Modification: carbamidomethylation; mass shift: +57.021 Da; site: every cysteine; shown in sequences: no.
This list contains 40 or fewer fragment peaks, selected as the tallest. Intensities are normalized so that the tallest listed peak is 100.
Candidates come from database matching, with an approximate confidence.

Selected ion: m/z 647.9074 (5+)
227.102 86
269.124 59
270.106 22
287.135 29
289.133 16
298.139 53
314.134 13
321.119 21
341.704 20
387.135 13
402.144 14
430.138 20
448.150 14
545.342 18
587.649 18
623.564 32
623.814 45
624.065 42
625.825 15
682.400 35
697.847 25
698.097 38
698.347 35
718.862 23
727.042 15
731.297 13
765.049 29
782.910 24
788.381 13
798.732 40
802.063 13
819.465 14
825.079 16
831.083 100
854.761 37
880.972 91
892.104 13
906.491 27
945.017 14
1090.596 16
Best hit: EGTCPEAPTDECKPVKWCALSHHERLK [near certain]
Mods: only the fixed ones
Molecular formula: C137H215N41O44S3
Calculated monoisotopic mass: 3234.5009 Da
Protein: Serotransferrin (TF, P02787)
Location: 347-373
Observed mass: 3234.501 Da
Peak annotations:
mz,ion
545.342,y4
682.400,y5
341.704,y5++
819.465,y6
906.491,y7
625.825,y10++
718.862,y11++
782.910,y12++
880.972,y14++
587.649,y14+++
945.017,y15++
765.049,y18+++
798.732,y19+++
831.083,y20+++
854.761,y21+++
448.150,b4
270.106,b3-H2O
430.138,b4-H2O
227.102,internal PE
289.133,internal CK
298.139,internal PEA
314.134,internal PTD
387.135,internal CPE

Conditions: Material from Homo sapiens was analysed. The sample: strain: primary adipose-derived stem cells; medium: StemPro E8 serum- and albumin-free medium; time: 24 h preconditioning; method: nanoUPLC C18 reversed phase, Q Exactive Plus, positive mode, label-free. The digestion used trypsin. Method used for fragmentation: HCD.